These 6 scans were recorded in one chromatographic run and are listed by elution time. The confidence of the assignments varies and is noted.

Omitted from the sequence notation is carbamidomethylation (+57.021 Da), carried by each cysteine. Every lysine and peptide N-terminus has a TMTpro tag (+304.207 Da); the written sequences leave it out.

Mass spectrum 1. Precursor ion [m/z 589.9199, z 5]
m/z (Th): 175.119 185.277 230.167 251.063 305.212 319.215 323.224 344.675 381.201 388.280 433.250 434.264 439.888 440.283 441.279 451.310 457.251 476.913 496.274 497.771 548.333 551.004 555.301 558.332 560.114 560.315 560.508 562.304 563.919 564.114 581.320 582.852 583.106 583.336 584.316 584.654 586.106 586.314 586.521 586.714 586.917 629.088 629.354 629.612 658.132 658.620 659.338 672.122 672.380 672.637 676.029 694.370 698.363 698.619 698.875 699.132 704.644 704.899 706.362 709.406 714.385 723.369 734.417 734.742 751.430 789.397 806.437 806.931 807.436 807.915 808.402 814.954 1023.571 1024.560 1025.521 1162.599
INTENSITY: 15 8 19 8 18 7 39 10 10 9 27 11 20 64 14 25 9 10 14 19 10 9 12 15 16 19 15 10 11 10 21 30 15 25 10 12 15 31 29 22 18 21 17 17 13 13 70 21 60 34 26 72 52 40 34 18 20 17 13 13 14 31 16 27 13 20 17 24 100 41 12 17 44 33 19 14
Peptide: unassigned
Observed mass: 2944.563 Da

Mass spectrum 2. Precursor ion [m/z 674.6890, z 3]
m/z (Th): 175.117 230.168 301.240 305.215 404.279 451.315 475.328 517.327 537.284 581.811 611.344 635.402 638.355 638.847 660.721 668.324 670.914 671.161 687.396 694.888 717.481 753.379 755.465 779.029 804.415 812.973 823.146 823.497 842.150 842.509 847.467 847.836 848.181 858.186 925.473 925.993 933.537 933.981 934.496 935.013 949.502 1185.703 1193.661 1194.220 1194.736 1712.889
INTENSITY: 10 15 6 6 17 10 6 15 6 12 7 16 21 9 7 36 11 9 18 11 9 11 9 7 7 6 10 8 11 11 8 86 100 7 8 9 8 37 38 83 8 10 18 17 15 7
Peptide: GIPDDRDGLFDTIQR [25%]
Observed mass: 2021.045 Da
Assigned peaks: y1 (175.117), tag ion (305.215), b2 (475.328), b7++ (537.284), y11++ (668.324), b4 (687.396), b11++ (753.379), y8 (949.502)

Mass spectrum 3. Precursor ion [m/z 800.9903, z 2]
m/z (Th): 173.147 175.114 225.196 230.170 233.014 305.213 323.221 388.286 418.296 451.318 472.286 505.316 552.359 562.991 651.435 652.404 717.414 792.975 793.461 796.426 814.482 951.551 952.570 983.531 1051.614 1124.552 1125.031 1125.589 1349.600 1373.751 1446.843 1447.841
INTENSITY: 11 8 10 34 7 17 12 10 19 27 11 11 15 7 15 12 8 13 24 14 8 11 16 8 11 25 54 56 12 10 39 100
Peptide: unassigned
Observed mass: 1599.966 Da

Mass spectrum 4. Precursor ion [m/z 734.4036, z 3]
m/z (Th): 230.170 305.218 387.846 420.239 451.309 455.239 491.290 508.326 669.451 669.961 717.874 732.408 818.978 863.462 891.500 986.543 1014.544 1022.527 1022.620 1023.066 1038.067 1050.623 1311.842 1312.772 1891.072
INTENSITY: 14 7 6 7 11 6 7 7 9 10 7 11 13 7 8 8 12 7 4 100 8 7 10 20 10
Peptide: no confident match
Observed mass: 2200.189 Da

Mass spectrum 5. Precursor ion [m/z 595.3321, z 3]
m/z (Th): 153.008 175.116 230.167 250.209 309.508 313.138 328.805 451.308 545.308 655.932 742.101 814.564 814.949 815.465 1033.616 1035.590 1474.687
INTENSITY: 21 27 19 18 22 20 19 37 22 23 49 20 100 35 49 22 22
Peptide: no peptide assigned
Observed mass: 1782.974 Da

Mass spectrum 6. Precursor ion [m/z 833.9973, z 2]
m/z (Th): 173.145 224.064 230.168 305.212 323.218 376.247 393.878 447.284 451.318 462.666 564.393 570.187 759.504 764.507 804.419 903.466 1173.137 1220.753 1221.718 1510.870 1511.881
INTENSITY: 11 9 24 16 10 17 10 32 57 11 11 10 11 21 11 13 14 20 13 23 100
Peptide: AAPEMVSLLK [95%]
Observed mass: 1665.980 Da
Assigned peaks: tag ion (305.212), b1 (376.247), b2 (447.284), y1 (451.318), y2 (564.393), y4 (764.507), b5 (804.419), b6 (903.466)

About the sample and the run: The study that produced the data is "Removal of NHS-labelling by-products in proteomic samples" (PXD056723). Organisms in this study: Homo sapiens and Bos taurus. Sample conditions: strain: Expi293; material: cell line tryptic peptides; treatment: Tris quench. Proteolysis was carried out with trypsin. Recorded with HCD fragmentation (instrument: Orbitrap Ascend).